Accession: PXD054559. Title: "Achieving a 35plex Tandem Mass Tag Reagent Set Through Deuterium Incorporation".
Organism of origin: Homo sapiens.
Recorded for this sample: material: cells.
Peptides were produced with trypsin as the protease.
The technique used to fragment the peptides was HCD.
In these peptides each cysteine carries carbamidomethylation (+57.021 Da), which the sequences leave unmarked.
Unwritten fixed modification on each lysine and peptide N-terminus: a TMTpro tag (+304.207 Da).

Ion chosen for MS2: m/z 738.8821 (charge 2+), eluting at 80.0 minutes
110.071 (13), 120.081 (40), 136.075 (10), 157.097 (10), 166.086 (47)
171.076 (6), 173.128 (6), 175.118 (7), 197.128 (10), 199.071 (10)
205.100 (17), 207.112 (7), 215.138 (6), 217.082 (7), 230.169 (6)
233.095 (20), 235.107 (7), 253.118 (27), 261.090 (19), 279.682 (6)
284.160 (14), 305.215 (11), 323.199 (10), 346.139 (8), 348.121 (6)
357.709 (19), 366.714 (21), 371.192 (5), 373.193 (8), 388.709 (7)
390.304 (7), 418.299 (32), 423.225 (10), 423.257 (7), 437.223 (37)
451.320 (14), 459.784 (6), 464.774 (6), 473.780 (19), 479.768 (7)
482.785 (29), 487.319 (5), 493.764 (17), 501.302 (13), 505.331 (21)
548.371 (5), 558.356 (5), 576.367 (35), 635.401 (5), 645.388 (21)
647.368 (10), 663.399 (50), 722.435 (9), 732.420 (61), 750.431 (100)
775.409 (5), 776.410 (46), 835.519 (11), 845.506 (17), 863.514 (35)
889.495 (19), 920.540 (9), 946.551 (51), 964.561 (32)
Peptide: LSASSLTMESF
Match confidence: confident
PTMs: only the fixed ones; Elemental formula: C58[13C]7H106N12[15N]2O22S; Calculated monoisotopic mass: 1475.7502 Da; Precursor error: -0.4 ppm; Matched intensity: 64%; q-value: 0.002; Protein match: Heterogeneous nuclear ribonucleoprotein U (HNRNPU, Q00839)
Peak identities: Imm-F = 120.081 | y1 = 166.086 | internal LT-H2O = 197.128 | internal ES-H2O = 199.071 | internal TM-CO = 205.100 | internal LT = 215.138 | internal ES = 217.082 | internal TM = 233.095 | y2-H2O = 235.107 | y2 = 253.118 | internal ME = 261.090 | tag ion = 305.215 | internal MES = 348.121 | a1 = 390.304 | b1 = 418.299 | b2-H2O = 487.319 | b2 = 505.331 | a3 = 548.371 | b3-H2O = 558.356 | b3 = 576.367 | a4 = 635.401 | b4-H2O = 645.388 | b4 = 663.399 | a5 = 722.435 | b5-H2O = 732.420 | b5 = 750.431 | a6 = 835.519 | b6-H2O = 845.506 | b6 = 863.514 | b7-H2O = 946.551 | b7 = 964.561